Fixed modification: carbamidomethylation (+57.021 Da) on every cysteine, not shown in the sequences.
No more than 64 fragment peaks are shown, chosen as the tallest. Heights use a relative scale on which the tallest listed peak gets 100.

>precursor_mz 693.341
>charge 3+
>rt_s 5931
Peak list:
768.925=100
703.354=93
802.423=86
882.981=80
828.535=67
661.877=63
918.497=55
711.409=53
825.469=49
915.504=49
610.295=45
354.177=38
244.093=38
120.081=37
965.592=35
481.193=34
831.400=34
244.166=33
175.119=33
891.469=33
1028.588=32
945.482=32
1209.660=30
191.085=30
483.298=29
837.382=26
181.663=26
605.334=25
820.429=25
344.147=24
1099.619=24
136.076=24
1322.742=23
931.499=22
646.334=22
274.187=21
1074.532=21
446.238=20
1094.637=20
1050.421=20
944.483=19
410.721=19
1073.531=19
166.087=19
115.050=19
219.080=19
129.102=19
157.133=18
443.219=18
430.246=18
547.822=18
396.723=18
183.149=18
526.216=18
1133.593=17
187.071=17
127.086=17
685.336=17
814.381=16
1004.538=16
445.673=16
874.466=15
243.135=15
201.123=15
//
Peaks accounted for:
y(6) 646.334
y(7) +G 703.354
y(8) +V 802.423
y(9) +I 915.504
y(10) +L 1028.588
y(11) +A 1099.619
b(2) +M(ox)A 219.080
b(10) 1050.421
y(1)-H2O 129.102
y(7)-H2O 685.336
a(2) 191.085
DVE internal 344.147
immonium F 120.081
Plausible peptides:
1) M(ox)AMNDVETAALIVGGHTFGK: 75%
2) MAM(ox)NDVETAALIVGGHTFGK: 15%
Too few site-determining ions to place the modification firmly.
Measured neutral mass: 2077.001 Da
Apparently also in the isolation window: HGSTLGGPIAIEIGNTEWPK (3+, m/z 693.03): y(2) 244.166, y(3) 430.246, b(7) 610.295, b(9) 820.429, y(7) 831.400, b(10) 891.469, y(8) 944.483, y(9) 1073.531, b(12) 1133.593

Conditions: The specimen is from Mycobacterium tuberculosis H37Rv. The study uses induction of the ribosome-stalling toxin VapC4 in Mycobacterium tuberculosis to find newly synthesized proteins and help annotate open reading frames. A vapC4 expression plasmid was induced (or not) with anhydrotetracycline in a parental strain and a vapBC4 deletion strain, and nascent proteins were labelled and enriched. The protease here was trypsin. The spectra were recorded on Orbitrap Eclipse.